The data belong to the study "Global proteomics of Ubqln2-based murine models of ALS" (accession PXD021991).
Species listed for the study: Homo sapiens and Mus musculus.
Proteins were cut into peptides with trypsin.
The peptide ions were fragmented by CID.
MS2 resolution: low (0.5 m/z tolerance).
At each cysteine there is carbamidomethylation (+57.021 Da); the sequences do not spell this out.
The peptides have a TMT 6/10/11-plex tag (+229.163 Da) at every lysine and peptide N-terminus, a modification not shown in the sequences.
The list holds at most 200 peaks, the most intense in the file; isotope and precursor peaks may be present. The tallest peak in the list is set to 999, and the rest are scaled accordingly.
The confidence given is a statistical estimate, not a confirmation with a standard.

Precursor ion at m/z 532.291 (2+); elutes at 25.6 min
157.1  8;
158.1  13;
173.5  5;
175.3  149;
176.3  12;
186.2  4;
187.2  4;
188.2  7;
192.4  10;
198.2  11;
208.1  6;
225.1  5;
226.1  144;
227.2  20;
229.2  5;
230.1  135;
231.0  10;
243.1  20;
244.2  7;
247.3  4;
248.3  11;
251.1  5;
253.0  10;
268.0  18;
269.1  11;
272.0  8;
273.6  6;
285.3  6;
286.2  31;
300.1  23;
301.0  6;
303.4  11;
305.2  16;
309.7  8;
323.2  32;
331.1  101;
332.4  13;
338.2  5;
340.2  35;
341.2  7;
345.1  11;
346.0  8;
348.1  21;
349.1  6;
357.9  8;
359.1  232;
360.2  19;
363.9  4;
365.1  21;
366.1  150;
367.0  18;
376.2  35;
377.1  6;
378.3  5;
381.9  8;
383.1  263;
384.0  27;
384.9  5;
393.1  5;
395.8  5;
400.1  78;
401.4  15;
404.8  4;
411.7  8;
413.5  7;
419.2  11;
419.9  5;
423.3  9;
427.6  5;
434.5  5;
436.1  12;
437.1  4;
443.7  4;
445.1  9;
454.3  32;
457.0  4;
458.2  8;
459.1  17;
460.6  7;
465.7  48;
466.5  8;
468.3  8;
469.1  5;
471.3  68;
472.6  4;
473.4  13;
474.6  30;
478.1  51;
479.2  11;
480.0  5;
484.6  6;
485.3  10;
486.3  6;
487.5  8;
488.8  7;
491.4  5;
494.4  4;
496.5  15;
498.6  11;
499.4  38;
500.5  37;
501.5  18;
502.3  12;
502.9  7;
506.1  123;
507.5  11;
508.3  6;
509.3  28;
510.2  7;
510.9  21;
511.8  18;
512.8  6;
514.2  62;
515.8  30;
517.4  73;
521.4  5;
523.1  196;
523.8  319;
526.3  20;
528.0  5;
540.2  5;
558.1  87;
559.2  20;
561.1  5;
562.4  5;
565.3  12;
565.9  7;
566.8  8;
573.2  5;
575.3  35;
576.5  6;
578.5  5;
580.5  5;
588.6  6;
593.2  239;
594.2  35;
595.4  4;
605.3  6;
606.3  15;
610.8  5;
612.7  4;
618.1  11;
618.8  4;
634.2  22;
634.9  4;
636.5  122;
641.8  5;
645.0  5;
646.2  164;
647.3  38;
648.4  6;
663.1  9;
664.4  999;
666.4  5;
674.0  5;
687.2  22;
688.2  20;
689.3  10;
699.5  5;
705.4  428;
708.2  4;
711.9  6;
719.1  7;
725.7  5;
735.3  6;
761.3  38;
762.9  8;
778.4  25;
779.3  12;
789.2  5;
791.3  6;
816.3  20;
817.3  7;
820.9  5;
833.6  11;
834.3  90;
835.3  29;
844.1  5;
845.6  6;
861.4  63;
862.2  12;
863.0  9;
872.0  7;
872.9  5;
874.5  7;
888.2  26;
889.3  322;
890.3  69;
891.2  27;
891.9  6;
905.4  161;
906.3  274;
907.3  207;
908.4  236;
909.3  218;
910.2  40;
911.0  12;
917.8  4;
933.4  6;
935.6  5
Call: EFSAPQR
Confidence: firm
Competing matches: nothing close
Mods: only the fixed ones | Molecular formula: C44[13C]4H75N12[15N]O14 | Bonds covered: 6 of 6 | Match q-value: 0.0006 | Protein match: Protocadherin gamma-C5 (Pcdhgc5, Q91XW9) | Protein's organism: Mus musculus | Neutral mass: 1062.567 Da
Assignments: [(175.3, "y1"), (331.1, "a1"), (359.1, "b1"), (360.2, "b1 isotope"), (383.1, "y3-NH3"), (384.0, "y3-NH3 isotope"), (400.1, "y3"), (478.1, "a2"), (506.1, "b2"), (523.1, "prec-H2O++"), (558.1, "y5"), (559.2, "y5 isotope"), (575.3, "b3-H2O"), (576.5, "b3-H2O isotope"), (593.2, "b3"), (594.2, "b3 isotope"), (646.2, "b4-H2O"), (647.3, "b4-H2O isotope"), (664.4, "b4"), (687.2, "y6-H2O"), (705.4, "y6"), (761.3, "b5"), (861.4, "a6"), (889.3, "b6"), (890.3, "b6 isotope")]